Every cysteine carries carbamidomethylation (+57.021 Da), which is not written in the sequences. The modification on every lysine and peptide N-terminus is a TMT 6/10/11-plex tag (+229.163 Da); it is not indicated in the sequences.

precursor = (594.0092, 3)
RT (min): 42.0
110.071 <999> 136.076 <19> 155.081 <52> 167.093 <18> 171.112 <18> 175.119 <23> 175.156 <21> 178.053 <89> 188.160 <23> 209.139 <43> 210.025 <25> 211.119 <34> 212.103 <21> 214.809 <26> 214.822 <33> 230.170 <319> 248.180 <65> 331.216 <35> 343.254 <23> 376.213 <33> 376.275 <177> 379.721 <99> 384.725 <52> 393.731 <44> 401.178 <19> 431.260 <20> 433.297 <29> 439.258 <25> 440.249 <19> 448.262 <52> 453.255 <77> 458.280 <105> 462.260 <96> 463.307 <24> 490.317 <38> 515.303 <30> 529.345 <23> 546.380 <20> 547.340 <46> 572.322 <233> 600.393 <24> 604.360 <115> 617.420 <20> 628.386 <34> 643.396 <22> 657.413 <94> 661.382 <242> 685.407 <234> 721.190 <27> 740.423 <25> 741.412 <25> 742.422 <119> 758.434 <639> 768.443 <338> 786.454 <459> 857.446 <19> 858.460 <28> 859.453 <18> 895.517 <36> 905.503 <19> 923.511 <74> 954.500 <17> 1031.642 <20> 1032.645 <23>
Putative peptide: LDNITHVPGGGNK
ID confidence: almost certain, 99%
Other possibilities: none found
Modified residues: only the fixed ones
Monoisotopic mass: 1779.0045 Da
Matched intensity: 78%
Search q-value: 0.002
Protein match: Microtubule-associated protein tau (MAPT, P10636)
Protein positions: 674-686
Species: Homo sapiens
Cleavage: one end was not made by the enzyme
Residues whose order the peaks leave open: none
Annotated peaks: 376.275 y1; 490.317 y2; 547.340 y3; 604.360 y4; 661.382 y5; 758.434 y6; 379.721 y6^2; 343.254 b1; 458.280 b2; 572.322 b3; 685.407 b4; 786.454 b5; 923.511 b6; 462.260 b6^2; 741.412 y6-NH3; 768.443 b5-H2O; 905.503 b6-H2O; 453.255 b6-H2O^2; 657.413 a4; 895.517 a6; 155.081 int. PG; 212.103 int. PGG; 110.071 H immonium; 230.170 intact tag

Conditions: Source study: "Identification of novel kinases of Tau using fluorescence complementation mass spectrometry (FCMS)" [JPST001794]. The sample was obtained from Homo sapiens. Conditions of this sample: treatment: in vitro phosphorylation by ZAP70. Digestion was done with trypsin.